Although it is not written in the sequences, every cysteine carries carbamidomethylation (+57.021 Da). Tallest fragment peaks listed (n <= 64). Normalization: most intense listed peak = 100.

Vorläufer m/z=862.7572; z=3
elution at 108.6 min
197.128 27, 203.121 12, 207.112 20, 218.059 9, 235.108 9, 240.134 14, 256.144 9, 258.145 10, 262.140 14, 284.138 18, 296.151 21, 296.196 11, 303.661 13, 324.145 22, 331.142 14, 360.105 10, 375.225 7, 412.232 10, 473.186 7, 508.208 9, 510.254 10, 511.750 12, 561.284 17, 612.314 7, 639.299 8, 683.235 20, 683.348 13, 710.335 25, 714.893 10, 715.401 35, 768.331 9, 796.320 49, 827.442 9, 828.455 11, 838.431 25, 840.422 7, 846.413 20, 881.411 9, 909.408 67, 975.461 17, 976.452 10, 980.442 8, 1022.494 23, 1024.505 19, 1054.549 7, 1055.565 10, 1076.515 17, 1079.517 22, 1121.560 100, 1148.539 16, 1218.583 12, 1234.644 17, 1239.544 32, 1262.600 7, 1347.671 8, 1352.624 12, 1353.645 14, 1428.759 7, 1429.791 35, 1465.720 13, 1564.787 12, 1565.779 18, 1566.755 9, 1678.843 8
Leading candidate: HWDEDILLGCILPWKAEAYEK
Assignment confidence: 0.99
Close rivals: nothing close
Precursor mass error: -4.9 ppm
Matched intensity: 64%
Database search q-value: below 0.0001
Protein: Sua5/YciO/YrdC/YwlC family protein (IGS65_001690, A0AAX1K366)
Protein's organism: Streptococcus mutans
Order taken from the database: H1-W2, D3-D5, A18-K21
Fragment matches: [(207.11, "int AY-CO"), (218.06, "int GC"), (235.11, "int AY"), (256.14, "int PW-CO"), (258.15, "y2-H2O+"), (284.14, "int PW"), (296.15, "a2+"), (324.15, "b2+"), (331.14, "int LGC"), (360.11, "int DED"), (412.23, "int PWK"), (473.19, "int DEDI"), (510.25, "y4+"), (511.75, "b8++"), (561.28, "y9++"), (612.31, "int PWKAE"), (639.30, "y5+"), (683.24, "b5+"), (683.35, "int PWKAEA"), (710.34, "y6+"), (768.33, "a6+"), (796.32, "b6+"), (838.43, "y7+"), (881.41, "a7+"), (909.41, "b7+"), (1022.49, "b8+"), (1024.51, "y8+"), (1079.52, "b9+"), (1121.56, "y9+"), (1234.64, "y10+"), (1239.54, "b10+"), (1352.62, "b11+"), (1465.72, "b12+"), (1564.79, "y13+"), (1565.78, "y13+ isotope")]

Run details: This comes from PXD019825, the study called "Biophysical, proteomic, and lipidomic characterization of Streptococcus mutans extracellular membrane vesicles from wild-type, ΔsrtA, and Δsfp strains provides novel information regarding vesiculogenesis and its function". Derived from Streptococcus mutans serotype C. Sample conditions: material: cytoplasmic membrane; medium: Terleckyj defined medium; genotype: wild type. The digestion used trypsin. MS instrument: Q Exactive HF.